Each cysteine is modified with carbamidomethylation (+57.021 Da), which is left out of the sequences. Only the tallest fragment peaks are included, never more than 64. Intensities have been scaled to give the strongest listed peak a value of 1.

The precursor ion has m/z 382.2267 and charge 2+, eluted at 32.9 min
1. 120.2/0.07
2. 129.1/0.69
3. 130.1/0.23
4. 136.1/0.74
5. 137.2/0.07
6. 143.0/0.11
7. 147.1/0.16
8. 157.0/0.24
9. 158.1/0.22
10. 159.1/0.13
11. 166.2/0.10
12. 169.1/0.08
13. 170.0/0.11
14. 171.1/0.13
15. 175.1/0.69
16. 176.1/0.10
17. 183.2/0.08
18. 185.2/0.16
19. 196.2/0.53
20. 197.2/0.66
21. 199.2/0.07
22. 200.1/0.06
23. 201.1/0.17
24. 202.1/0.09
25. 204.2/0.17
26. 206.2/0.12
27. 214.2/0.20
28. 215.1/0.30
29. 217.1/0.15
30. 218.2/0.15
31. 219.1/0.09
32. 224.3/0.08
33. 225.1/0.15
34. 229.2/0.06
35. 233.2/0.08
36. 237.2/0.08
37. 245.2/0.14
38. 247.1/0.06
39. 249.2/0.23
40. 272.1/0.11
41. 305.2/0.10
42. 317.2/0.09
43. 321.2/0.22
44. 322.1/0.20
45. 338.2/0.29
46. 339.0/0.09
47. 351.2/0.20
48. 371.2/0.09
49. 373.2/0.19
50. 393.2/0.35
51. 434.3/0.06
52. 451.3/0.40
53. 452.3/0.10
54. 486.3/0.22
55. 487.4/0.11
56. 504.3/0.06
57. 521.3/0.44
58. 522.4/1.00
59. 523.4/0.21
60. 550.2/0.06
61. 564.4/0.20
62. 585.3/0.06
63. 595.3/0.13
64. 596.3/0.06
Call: AAVIAYR
Probability: 40%
Alternative assignments: AGIAYIR - 20%
More than one sequence is compatible with the scan.
Measured neutral mass: 762.439 Da
Labelled peaks (top candidate):
136.1 imm. Y
143.0 b2
175.1 y1
214.2 a3
224.3 b3-H2O
338.2 y2
373.2 parent-H2O(2+)
504.3 y4-H2O
522.4 y4
523.4 y4 13C

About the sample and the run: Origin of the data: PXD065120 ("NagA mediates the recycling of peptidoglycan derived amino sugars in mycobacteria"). Organism: Mycolicibacterium smegmatis. Experimental condition: material: whole cells; medium: Middlebrook 7H9; time: mid-exponential phase (OD600 0.8); genotype: nagA deletion mutant. Proteolysis: trypsin. Instrument: Orbitrap Fusion. Fragment tolerance: 0.5 m/z.